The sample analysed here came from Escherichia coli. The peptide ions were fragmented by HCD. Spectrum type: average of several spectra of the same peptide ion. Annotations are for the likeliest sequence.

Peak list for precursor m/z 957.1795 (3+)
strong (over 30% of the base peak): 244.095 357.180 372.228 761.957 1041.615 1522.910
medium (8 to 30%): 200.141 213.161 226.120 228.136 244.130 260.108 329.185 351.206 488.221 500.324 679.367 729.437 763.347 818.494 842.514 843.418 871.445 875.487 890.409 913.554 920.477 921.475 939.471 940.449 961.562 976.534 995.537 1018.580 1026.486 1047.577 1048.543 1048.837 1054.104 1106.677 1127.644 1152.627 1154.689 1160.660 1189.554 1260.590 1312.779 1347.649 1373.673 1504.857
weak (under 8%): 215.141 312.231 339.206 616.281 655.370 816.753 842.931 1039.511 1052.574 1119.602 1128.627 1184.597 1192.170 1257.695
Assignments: y3 at 372.228 | y4 at 500.324 | y7 at 729.437 | y8 at 842.514 | y9 at 913.554 | y11 at 1041.615 | y12 at 1154.689 | y14 at 1312.779 | y16 at 1522.910 | y16^2 at 761.957 | y17^2 at 818.494 | y20^2 at 961.562 | y21^2 at 1018.580 | y22^2 at 1054.104 | y23^2 at 1127.644 | b3 at 244.095 | b4 at 357.180 | b5 at 488.221 | b6 at 616.281 | b7 at 763.347 | b13 at 1347.649 | a4 at 329.185 | internal AK at 200.141 | internal TL at 215.141 | internal PQ at 226.120 | internal MQ at 260.108 | internal QIP at 339.206
Proposed peptides:
#1 DAGLMQFANGTQIPIGTLGAAISAAKPQK, 0.99
PTMs: none
Formula: C126H209N35O39S
Explained intensity: 57%
Bond coverage: 17 of 28
Stretches of unproven order: D1-G3, G10-Q12, P14-I15, G16-T17, G19-A20, S23-A25, P27-K29